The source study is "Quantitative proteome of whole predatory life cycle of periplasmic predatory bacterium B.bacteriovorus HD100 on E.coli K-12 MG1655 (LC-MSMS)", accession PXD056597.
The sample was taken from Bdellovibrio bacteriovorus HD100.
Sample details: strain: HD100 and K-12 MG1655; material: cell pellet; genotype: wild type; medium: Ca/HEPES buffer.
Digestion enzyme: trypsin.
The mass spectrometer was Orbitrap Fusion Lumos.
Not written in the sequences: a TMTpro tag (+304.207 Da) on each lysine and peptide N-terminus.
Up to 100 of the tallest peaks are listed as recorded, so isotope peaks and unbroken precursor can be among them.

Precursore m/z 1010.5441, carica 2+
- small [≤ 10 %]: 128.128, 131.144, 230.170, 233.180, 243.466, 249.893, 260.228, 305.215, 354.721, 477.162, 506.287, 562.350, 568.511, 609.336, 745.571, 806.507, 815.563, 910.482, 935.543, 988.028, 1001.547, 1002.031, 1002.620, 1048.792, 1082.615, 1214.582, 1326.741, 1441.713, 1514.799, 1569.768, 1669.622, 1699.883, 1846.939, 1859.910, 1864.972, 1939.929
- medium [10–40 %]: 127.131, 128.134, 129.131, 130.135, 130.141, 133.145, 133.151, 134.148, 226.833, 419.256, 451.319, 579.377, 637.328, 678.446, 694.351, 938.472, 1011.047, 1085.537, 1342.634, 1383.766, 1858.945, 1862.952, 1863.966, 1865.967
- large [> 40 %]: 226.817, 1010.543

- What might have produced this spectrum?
  NSMGPFFEQVQK
Confidence: 0.99

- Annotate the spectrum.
  1010.54: precursor(2+); 130.14: reporter ion; 129.13: reporter ion; 127.13: reporter ion; 133.15: reporter ion; 451.32: y1; 130.14: reporter ion; 637.33: b3; 1011.05: precursor(2+) M+1; 579.38: y2; 134.15: reporter ion; 694.35: b4; 1342.63: b9; 938.47: b6; 419.26: b1; 678.45: y3; 128.13: reporter ion; 133.15: reporter ion; 1383.77: y9; 1085.54: b7; 506.29: b2; 128.13: reporter ion; 1326.74: y8; 1214.58: b8; 305.22: cleaved tag; 806.51: y4; 609.34: a3; 131.14: reporter ion; 935.54: y5; 1514.80: y10; 1441.71: b10; 1082.62: y6; 1569.77: b11; 910.48: a6; 1002.03: precursor-NH3(2+); 1001.55: precursor-H2O(2+); 562.35: y2-NH3

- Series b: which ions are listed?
  b1, b2, b3, b4, b6, b7, b8, b9, b10 and b11.

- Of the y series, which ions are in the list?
  y1, y2, y3, y4, y5, y6, y8, y9 and y10.